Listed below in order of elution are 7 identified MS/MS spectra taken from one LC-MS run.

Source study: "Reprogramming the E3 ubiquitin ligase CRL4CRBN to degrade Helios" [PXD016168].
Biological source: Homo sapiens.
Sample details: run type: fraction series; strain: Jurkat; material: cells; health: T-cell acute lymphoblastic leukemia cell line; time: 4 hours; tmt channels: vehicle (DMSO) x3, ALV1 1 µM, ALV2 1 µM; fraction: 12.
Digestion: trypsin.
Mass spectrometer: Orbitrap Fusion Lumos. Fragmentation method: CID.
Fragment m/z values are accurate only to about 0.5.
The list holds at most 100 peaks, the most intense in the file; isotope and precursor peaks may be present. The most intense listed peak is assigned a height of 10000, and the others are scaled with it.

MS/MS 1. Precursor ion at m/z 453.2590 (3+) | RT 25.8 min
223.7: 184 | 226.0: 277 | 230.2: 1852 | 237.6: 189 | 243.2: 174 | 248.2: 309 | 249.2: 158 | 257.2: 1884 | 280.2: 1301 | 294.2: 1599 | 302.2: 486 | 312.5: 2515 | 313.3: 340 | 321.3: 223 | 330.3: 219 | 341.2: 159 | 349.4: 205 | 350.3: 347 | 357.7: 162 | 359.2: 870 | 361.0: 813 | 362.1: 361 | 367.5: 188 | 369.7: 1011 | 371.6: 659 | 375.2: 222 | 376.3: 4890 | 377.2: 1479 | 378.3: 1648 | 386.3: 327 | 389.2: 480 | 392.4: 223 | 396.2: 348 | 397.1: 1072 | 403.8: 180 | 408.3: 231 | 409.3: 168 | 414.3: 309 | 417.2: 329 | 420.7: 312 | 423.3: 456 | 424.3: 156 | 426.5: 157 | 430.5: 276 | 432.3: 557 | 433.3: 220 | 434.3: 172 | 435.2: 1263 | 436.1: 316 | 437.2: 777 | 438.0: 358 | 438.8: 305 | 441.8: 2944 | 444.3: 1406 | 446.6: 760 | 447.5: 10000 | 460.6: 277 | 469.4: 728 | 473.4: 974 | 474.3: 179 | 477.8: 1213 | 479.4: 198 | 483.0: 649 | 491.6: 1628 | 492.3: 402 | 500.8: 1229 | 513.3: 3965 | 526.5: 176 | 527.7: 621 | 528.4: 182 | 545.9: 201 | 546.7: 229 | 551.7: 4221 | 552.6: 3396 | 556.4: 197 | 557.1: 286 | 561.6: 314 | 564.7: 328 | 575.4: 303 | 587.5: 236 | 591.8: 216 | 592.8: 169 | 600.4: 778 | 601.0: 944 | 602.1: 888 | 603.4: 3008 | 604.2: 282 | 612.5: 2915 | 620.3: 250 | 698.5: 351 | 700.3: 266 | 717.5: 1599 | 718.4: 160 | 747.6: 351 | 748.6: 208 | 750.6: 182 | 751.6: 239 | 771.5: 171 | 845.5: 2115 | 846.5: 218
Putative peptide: [TMT6plex]-FPENQHK[TMT6plex] - 99%
Elemental formula: C56[13C]8H98N14[15N]2O16
Calculated monoisotopic mass: 1356.7556 Da
Ion assignments: 257.2 is y2²⁺, 359.2 is b4²⁺ or y1-NH3, 376.3 is y1, 378.3 is y4²⁺, 447.5 is p-H2O³⁺, 491.6 is y6²⁺ or b6²⁺, 513.3 is y2, 575.4 is a3, 603.4 is b3, 717.5 is b4, 718.4 is b4 isotope, 845.5 is b5, 846.5 is b5 isotope

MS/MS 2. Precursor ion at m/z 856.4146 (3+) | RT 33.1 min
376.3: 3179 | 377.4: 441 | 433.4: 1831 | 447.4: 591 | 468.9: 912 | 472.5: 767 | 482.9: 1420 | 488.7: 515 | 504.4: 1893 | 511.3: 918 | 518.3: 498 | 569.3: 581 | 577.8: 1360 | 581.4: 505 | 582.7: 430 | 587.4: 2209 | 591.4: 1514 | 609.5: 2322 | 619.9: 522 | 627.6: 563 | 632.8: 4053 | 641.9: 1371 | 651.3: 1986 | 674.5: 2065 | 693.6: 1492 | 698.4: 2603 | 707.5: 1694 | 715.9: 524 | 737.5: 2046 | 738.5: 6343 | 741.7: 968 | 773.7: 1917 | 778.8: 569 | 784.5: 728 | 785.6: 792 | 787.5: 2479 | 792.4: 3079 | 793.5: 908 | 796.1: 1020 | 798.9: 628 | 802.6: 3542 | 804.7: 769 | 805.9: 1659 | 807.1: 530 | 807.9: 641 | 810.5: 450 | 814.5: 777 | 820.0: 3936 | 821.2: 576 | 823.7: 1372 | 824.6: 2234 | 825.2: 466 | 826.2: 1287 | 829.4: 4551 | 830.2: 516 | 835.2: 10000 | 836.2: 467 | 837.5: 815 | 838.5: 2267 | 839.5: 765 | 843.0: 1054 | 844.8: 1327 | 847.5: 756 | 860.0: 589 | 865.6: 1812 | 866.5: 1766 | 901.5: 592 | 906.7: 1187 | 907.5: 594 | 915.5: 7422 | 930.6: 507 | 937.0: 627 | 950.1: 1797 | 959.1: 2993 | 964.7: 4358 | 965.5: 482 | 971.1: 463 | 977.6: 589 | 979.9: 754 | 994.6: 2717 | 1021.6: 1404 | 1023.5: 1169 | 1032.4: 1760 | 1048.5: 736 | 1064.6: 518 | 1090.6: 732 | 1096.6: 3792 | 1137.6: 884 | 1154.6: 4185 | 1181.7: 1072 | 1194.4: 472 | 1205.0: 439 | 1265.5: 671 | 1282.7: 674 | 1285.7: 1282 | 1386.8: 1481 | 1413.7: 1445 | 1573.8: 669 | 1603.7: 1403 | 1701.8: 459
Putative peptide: [TMT6plex]-LEHQQVGC[Carbamidomethyl]TMC[Carbamidomethyl]QQSM[Oxidation]QK[TMT6plex] - 99%
Elemental formula: C98[13C]8H177N29[15N]2O34S4
Calculated monoisotopic mass: 2566.2166 Da
Ion assignments: 376.3 is y1, 377.4 is y1 isotope, 433.4 is b5²⁺, 472.5 is b2, 482.9 is b6²⁺, 504.4 is y2, 511.3 is b7²⁺, 577.8 is y7²⁺, 581.4 is a3, 591.4 is b8²⁺ or b3-H2O, 609.5 is b3, 632.8 is b9-H2O²⁺, 641.9 is b9²⁺, 651.3 is y3, 698.4 is b10-H2O²⁺, 707.5 is b10²⁺, 737.5 is b4, 738.5 is y4, 787.5 is b11²⁺, 802.6 is y11²⁺, 837.5 is a5, 847.5 is b5-H2O, 865.6 is b5, 866.5 is y5, 906.7 is b13-H2O²⁺, 915.5 is b13²⁺, 950.1 is b14-H2O²⁺, 959.1 is b14²⁺, 964.7 is b6, 965.5 is b6 isotope, 971.1 is y14-H2O²⁺, 977.6 is y6-NH3, 994.6 is y6, 1021.6 is b7, 1023.5 is b15-H2O²⁺, 1032.4 is b15²⁺, 1048.5 is y15²⁺, 1096.6 is b16²⁺, 1137.6 is y7-NH3, 1154.6 is y7, 1181.7 is b8, 1282.7 is b9, 1285.7 is y8, 1386.8 is y9, 1413.7 is b10, 1573.8 is b11, 1603.7 is y11, 1701.8 is b12

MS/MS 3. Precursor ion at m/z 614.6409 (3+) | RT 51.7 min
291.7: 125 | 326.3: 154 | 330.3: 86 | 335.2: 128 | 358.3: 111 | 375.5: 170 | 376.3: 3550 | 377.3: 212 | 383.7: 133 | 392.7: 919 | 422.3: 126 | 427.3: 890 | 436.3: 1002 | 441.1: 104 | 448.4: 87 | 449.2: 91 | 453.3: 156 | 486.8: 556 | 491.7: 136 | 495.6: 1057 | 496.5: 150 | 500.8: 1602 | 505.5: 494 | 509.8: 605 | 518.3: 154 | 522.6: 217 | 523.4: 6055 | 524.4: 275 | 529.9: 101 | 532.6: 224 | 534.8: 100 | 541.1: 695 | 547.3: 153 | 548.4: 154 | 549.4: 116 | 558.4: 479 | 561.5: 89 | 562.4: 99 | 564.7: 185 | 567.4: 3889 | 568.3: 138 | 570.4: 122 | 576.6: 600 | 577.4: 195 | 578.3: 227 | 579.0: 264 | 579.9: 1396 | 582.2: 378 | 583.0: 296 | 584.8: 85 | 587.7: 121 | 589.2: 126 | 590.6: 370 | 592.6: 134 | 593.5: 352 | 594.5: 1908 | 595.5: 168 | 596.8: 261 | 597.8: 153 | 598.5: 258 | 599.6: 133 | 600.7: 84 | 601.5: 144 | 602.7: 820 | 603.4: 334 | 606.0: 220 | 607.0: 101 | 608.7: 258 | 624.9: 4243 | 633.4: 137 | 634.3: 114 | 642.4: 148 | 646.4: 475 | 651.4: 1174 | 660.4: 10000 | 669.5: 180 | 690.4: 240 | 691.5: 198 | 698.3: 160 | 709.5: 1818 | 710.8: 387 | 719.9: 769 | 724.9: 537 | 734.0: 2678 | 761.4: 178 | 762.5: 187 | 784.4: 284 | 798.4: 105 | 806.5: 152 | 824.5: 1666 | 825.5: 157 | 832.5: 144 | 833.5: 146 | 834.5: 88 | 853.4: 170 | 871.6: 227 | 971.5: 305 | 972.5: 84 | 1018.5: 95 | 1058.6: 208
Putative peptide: [TMT6plex]-QHSSDSFDDAFK[TMT6plex] - 99%
Elemental formula: C75[13C]8H122N18[15N]2O27
Calculated monoisotopic mass: 1840.8997 Da
Ion assignments: 376.3 is y1, 377.3 is y1 isotope, 392.7 is b5²⁺, 427.3 is b6-H2O²⁺, 436.3 is b6²⁺, 500.8 is b7-H2O²⁺, 509.8 is b7²⁺, 523.4 is y2, 524.4 is y2 isotope, 558.4 is b8-H2O²⁺, 567.4 is b8²⁺, 582.2 is b3, 594.5 is y3, 595.5 is y3 isotope, 624.9 is b9²⁺, 651.4 is b4-H2O or b10-H2O²⁺, 660.4 is b10²⁺, 709.5 is y4, 724.9 is b11-H2O²⁺, 734.0 is b11²⁺ or y11-H2O²⁺, 784.4 is b5, 824.5 is y5, 825.5 is y5 isotope, 871.6 is b6, 971.5 is y6, 972.5 is y6 isotope, 1058.6 is y7

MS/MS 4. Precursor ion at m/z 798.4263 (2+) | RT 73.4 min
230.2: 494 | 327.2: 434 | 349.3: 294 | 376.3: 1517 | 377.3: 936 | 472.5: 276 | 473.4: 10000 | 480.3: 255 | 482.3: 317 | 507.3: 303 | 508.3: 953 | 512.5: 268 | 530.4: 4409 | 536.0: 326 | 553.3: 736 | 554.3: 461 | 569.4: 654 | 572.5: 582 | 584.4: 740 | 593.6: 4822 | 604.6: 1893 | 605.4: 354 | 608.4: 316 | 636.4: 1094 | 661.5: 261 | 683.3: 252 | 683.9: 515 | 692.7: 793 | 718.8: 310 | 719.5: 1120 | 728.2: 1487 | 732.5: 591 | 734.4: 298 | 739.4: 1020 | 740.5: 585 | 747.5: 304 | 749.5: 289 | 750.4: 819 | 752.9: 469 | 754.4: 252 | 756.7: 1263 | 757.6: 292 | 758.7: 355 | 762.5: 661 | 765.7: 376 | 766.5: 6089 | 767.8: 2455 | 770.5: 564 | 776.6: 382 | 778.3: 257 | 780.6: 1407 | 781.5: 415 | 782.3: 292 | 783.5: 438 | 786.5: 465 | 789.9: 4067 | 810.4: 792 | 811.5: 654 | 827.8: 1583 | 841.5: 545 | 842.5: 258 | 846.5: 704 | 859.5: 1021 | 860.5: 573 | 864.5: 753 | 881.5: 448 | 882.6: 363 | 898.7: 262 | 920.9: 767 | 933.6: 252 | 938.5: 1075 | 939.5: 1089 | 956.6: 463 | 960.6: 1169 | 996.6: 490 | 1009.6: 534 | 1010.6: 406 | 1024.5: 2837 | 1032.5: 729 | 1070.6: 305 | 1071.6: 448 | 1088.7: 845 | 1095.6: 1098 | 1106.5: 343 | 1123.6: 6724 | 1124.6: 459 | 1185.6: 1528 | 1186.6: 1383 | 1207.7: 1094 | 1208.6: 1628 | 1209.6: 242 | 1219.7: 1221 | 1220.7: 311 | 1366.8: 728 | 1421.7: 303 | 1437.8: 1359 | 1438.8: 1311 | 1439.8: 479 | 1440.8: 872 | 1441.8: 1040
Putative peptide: [TMT6plex]-FMQNNC[Carbamidomethyl]VPK[TMT6plex] - 99%
Elemental formula: C64[13C]8H116N16[15N]2O18S2
Calculated monoisotopic mass: 1594.8365 Da
Ion assignments: 349.3 is a1, 376.3 is y1, 377.3 is b1, 473.4 is y2, 480.3 is a2, 508.3 is b2, 572.5 is y3, 608.4 is a3, 636.4 is b3, 750.4 is b4, 789.9 is p-H2O²⁺, 864.5 is b5, 960.6 is y6, 1024.5 is b6, 1070.6 is y7-H2O, 1071.6 is y7-NH3, 1088.7 is y7, 1095.6 is a7, 1106.5 is b7-NH3, 1123.6 is b7, 1124.6 is b7 isotope, 1219.7 is y8, 1220.7 is b8

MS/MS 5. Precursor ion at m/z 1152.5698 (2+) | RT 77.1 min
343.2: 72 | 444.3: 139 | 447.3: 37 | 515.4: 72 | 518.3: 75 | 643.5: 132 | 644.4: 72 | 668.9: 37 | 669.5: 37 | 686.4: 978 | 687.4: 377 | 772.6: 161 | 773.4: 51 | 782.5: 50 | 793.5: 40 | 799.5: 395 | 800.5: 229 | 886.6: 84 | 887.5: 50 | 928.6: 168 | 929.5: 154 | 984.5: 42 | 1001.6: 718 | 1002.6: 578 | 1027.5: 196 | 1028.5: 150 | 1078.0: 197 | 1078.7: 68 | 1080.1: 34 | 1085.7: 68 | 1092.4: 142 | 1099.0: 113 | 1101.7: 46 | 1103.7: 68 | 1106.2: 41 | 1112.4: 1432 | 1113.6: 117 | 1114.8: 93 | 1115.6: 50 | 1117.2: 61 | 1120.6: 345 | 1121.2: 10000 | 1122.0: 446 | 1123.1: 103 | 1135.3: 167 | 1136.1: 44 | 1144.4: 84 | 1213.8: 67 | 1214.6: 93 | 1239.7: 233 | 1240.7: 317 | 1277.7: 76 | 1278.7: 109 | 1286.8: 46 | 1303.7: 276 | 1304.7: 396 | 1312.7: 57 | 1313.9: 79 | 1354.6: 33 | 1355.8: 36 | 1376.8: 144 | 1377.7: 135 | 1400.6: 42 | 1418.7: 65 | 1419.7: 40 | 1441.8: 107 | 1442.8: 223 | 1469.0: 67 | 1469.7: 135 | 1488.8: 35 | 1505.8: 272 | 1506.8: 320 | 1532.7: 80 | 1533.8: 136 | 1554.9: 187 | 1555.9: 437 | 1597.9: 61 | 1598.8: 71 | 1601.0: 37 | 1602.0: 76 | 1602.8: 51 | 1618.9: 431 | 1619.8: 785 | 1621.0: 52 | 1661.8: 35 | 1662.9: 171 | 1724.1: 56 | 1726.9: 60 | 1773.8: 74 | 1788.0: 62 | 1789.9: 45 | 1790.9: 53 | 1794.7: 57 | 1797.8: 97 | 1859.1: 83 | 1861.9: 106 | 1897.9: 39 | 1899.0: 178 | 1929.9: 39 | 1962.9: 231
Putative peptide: [TMT6plex]-ITAQENDM[Oxidation]EVELPAAANSR - 90%
Elemental formula: C92[13C]4H159N26[15N]O36S
Calculated monoisotopic mass: 2303.1266 Da
Ion assignments: 686.4 is y7, 687.4 is y7 isotope, 799.5 is y8, 800.5 is y8 isotope, 1001.6 is b7, 1002.6 is b7 isotope, 1120.6 is a8, 1303.7 is y12, 1505.8 is b11, 1618.9 is b12

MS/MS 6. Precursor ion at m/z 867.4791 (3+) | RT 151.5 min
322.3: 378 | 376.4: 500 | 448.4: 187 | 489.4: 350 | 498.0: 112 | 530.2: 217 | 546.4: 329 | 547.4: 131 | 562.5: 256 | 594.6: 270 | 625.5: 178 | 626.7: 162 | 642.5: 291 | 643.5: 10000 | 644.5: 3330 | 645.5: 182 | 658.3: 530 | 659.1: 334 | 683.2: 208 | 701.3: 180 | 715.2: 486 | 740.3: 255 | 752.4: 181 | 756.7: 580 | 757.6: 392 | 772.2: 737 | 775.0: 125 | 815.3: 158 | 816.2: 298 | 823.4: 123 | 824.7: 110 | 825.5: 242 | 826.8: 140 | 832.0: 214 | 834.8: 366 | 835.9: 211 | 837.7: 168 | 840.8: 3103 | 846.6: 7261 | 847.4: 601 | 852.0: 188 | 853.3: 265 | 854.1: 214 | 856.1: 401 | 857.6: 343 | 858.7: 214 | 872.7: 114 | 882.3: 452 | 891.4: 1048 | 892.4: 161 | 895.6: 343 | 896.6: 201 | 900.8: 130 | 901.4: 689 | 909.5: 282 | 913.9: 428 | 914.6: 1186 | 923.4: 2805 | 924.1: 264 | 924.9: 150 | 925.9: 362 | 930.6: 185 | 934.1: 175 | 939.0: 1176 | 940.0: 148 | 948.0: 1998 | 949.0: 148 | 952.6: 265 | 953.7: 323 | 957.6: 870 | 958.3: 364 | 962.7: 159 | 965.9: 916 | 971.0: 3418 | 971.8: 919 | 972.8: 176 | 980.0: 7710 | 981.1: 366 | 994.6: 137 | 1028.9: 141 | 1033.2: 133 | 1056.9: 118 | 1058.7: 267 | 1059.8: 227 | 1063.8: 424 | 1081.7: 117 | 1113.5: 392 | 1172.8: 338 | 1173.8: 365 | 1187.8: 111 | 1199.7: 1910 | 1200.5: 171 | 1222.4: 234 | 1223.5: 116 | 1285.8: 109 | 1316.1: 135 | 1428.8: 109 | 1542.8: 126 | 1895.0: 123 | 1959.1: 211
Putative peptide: [TMT6plex]-M[Oxidation]RPWLEEQINSNTIPGLK[TMT6plex] - 99%
Elemental formula: C110[13C]8H192N28[15N]2O33S
Calculated monoisotopic mass: 2599.4198 Da
Ion assignments: 322.3 is y4²⁺, 376.4 is y1, 489.4 is y2, 546.4 is y3, 547.4 is y3 isotope, 594.6 is b7²⁺, 643.5 is y4, 644.5 is y4 isotope, 715.2 is b9²⁺, 756.7 is y5, 857.6 is y6, 858.7 is y6 isotope, 923.4 is b13²⁺, 953.7 is y7-H2O, 971.0 is b14-H2O²⁺ or b14-NH3²⁺, 980.0 is b14²⁺, 1172.8 is y9

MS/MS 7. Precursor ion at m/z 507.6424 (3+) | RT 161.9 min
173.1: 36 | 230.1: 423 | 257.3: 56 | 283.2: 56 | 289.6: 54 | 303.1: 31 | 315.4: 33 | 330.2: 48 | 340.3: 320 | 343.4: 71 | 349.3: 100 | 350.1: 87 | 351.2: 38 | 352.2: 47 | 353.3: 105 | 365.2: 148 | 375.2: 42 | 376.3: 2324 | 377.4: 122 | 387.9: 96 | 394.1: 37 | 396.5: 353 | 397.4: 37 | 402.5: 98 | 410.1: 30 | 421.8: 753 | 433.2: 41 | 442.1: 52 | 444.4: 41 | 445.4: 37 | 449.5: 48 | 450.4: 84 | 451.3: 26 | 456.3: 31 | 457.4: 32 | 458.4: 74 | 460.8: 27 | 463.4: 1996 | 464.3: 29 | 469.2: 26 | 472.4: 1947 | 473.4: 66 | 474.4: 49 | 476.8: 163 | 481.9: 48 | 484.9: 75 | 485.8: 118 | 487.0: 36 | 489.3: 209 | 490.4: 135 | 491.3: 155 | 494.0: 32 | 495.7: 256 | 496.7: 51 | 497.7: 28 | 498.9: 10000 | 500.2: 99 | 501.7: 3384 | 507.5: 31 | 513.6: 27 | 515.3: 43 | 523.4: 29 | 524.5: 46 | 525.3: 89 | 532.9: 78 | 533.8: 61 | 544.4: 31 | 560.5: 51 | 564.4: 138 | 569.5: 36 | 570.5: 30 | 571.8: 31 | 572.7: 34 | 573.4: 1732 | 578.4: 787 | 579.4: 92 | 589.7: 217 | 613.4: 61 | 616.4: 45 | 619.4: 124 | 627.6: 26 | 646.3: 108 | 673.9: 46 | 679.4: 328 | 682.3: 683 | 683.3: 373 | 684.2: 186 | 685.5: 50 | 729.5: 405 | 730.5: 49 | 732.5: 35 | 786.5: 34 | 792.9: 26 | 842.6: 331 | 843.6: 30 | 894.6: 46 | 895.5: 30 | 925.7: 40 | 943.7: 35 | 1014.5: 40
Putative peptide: [TMT6plex]-ADSLLLTAMK[TMT6plex] - 90%
Elemental formula: C62[13C]8H123N13[15N]2O19S
Calculated monoisotopic mass: 1519.9049 Da
Ion assignments: 340.3 is y4²⁺, 376.3 is y1, 377.4 is y1 isotope, 421.8 is b6²⁺, 463.4 is b7-H2O²⁺, 472.4 is b7²⁺, 489.3 is y2-H2O, 498.9 is b8-H2O²⁺, 501.7 is p-H2O³⁺, 573.4 is b9²⁺, 578.4 is y3, 579.4 is y3 isotope, 679.4 is y4, 729.5 is b5, 730.5 is b5 isotope, 842.6 is b6, 843.6 is b6 isotope